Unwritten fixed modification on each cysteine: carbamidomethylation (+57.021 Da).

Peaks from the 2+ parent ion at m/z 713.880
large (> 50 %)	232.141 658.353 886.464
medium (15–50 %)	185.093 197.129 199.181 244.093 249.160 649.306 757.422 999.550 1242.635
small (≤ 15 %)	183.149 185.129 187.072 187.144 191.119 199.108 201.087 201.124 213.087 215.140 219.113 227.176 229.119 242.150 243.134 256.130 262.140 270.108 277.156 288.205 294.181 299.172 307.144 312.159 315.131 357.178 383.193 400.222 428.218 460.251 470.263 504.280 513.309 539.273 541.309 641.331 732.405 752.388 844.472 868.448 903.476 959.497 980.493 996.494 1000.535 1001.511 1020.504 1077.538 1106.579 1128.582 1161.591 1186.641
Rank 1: ALGGEIEVPTLDGR
Conf.: almost certain, 99%
PTMs: none
Elemental formula: C61H103N17O22
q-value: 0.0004
Order not shown by the fragments: A1-L2, P9-T10, L11-D12, G13-R14
Peak labels:
  232.141 y2
  460.251 y4
  658.353 y6
  757.422 y7
  886.464 y8
  999.550 y9
  1128.582 y10
  1242.635 y12
  185.129 b2
  242.150 b3
  299.172 b4
  428.218 b5
  641.331 y6-NH3
  868.448 y8-H2O
  400.222 a5
  187.072 int. GE
  187.144 int. TL-CO
  197.129 int. VP
  199.108 int. PT
  201.124 int. EV-CO
  215.140 int. TL
  229.119 int. EV
  243.134 int. EI
  244.093 int. GGE
  357.178 int. LGGE

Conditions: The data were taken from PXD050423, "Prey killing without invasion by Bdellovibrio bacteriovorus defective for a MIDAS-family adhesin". Sample details: organism: Escherichia coli prey with Bdellovibrio bacteriovorus predator; strain: B. bacteriovorus HD100 Δbd0875 on E. coli S17-1; material: empty bdelloplasts enriched by Percoll gradient; genotype: predator deletion of bd0875 (MIDAS adhesin). The proteins underwent trypsin digestion. The spectra come from Q Exactive, and fragmentation was by HCD.